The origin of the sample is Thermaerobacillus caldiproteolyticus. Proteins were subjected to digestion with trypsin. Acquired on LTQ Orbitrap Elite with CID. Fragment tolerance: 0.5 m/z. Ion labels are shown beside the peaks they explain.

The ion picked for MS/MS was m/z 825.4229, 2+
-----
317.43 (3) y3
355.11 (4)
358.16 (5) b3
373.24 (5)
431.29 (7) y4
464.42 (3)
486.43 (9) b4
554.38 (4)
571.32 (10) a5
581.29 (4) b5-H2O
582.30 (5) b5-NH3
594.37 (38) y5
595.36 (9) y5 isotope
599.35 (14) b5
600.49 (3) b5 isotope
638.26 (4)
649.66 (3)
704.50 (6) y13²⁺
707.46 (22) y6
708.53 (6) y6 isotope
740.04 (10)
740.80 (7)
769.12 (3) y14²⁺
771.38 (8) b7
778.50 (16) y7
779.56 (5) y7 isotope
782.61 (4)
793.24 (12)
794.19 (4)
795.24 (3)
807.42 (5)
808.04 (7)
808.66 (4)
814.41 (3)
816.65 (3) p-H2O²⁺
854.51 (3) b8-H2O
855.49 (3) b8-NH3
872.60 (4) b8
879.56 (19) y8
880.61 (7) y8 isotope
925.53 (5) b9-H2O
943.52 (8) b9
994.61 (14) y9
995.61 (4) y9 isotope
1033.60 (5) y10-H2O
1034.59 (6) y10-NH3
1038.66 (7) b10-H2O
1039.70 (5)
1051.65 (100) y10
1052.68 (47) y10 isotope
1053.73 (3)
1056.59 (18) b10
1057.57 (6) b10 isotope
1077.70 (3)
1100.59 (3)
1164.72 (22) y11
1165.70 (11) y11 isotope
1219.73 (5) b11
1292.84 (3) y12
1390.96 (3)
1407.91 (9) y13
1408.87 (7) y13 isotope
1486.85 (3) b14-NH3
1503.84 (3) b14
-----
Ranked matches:
1. IEDQLGDTAIYNGIK: high
Modifications: none
Calculated monoisotopic mass: 1648.8308 Da
Precursor error: +0.3 ppm
Matched intensity: 83%
Protein match: Enolase (eno, A0A7W0BZ67)
Species: Thermaerobacillus caldiproteolyticus
Neutral mass: 1648.831 Da
Residues whose order the peaks leave open: G13-I14